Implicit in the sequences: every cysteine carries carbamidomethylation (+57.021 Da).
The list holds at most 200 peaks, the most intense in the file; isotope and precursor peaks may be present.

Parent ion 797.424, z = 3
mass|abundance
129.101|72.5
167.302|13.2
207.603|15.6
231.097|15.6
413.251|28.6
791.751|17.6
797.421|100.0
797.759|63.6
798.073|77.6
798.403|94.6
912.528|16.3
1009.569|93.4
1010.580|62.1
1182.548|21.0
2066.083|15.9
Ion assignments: 413.251 y(8)++; 912.528 y(9); 1009.569 y(10); 231.097 b(2); 1182.548 b(10); 791.751 prec-NH3+++; 797.421 prec+++; 797.759 prec+++ isotope; 1010.580 y(10) isotope
What it could be:
  TEELQHMALEAKPSPQALGALR: 60%
Neutral mass: 2389.250 Da

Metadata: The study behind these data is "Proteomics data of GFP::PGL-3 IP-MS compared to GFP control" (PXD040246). Species: Caenorhabditis elegans. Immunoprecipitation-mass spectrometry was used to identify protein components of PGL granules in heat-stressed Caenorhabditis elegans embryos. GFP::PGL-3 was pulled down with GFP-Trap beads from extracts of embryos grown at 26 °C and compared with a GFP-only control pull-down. Recorded for this sample: material: embryos; treatment: heat stress (26 °C); extract: GFP-Trap immunoprecipitation. Protein digestion was performed with trypsin. Setup: Orbitrap Exploris 480, HCD.